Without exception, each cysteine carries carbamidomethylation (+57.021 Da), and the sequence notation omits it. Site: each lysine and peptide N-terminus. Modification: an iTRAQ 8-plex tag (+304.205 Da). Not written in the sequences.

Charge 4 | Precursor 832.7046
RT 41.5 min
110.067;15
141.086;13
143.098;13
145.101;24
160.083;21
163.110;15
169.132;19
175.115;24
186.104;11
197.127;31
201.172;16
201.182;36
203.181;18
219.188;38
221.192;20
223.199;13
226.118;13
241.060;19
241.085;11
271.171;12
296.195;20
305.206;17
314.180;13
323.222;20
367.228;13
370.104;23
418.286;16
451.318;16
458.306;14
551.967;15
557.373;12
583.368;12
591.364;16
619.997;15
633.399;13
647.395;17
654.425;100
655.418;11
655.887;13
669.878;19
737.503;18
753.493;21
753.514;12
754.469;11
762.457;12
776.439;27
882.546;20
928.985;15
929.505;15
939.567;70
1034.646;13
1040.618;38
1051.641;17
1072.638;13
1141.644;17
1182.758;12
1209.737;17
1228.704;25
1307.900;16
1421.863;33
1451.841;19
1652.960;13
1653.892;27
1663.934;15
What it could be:
1. KTFSHELSDFGLESTTGEVPVVAIR | 99%
PTMs: only the fixed ones
Chemical formula: C135[13C]14H239N37[15N]2O46
Explained intensity: 42%
Cleavages seen: 17 of 24
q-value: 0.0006
Protein match: Protein disulfide-isomerase A3 (Pdia3, P27773)
Location: 305-329
Protein's organism: Mus musculus
Order not shown by the fragments: T2-S4, S8-D9, F10-G11, L12-E13, V22-I24
Annotation:
- 175.115: y1
- 271.171: y2-NH3
- 296.195: internal VPV
- 458.306: y4
- 551.967: b9^3
- 557.373: y5
- 619.997: b11^3
- 654.425: y6
- 669.878: b6^2
- 737.503: b1
- 753.493: y7
- 882.546: y8
- 929.505: b11^2
- 939.567: y9
- 1040.618: y10
- 1072.638: b4
- 1141.644: y11
- 1209.737: b5
- 1228.704: y12
- 1451.841: b7
- 1653.892: b9

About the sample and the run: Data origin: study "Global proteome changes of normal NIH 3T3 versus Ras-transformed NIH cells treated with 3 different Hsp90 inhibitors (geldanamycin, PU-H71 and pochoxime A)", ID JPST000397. Species: Mus musculus. The sample: material: cultured fibroblast cells; time: 24 h treatment; medium: DMEM with 10% fetal bovine serum; mixed in run: normal NIH-3T3 and Ras-transformed NIH-3T3 cells treated with vehicle (DMSO), geldanamycin, PU-H71 or pochoxime A. Proteins were subjected to digestion with trypsin. Recorded on TripleTOF 5600.